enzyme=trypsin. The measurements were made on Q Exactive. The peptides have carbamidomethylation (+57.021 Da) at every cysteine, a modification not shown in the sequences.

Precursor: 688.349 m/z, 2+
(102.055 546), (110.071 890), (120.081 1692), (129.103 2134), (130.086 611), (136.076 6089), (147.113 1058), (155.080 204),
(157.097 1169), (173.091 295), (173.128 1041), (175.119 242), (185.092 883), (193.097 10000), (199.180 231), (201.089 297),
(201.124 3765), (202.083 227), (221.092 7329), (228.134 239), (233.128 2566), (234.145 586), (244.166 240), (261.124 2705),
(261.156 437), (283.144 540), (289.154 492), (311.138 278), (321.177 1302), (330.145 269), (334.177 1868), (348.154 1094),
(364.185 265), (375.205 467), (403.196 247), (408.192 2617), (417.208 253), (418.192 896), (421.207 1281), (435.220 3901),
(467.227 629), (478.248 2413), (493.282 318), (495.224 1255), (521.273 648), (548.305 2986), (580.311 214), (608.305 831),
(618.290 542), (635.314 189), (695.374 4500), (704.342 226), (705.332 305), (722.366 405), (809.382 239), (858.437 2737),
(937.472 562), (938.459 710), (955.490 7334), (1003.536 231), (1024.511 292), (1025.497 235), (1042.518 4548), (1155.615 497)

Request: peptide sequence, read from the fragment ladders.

The 2+ precursor at m/z 688.349 corresponds to a neutral mass of 1374.683 Da.

y series, C-terminal end first, starting from the mass of water plus a proton (19.018):
y1 147.113: +128.095 = K
y2 234.145: +87.032 = S
y3 321.177: +87.032 = S
y4 435.220: +114.043 = N
y5 548.305: +113.085 = L/I
y6 695.374: +147.069 = F
y7 858.437: +163.063 = Y
y8 955.490: +97.053 = P
y9 1042.518: +87.028 = S
y10 1155.615: +113.097 = L/I
Final y -> MH+: 220.08 = a gap, perhaps G + Y

b ions in order from the N-terminus, measured from a proton (1.007):
b2 221.092: +220.085 = a gap, perhaps G + Y
b3 334.177: +113.085 = L/I
b4 421.207: +87.030 = S

These steps get as far as [220.085 Da]LSPYFLNSSK, leaving the gaps open. Read L as L or I.

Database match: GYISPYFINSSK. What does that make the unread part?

GY accounts for the 220.085 gap (calc. 220.085).
Whole peptide: calculated 1374.682 Da, measured 1374.683.

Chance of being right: 99%
Assigned peaks: imm F 120.081 | y1-H2O 129.103 | y1-NH3 130.086 | imm Y 136.076 | y1 147.113 | internal SP-CO 157.097 | internal IS-CO 173.128 | internal SP 185.092 | a2 193.097 | internal IS 201.124 | internal NS 202.083 | b2 221.092 | internal IN 228.134 | internal PY-CO 233.128 | y2 234.145 | internal PY 261.124 | internal YF-CO 283.144 | internal YF 311.138 | y3 321.177 | internal SPY-H2O 330.145 | b3 334.177 | internal SPY 348.154 | internal YIS 364.185 | internal FIN 375.205 | b4-H2O 403.196 | internal PYF 408.192 | y4-H2O 417.208 | y4-NH3 418.192 | b4 421.207 | y4 435.220 | y8++ 478.248 | internal SPYF 495.224 | internal PYFI 521.273 | y5 548.305 | internal PYFIN 635.314 | y6 695.374 | y7 858.437 | y8-H2O 937.472 | y8-NH3 938.459 | y8 955.490 | y9-H2O 1024.511 | y9-NH3 1025.497 | y9 1042.518 | y10 1155.615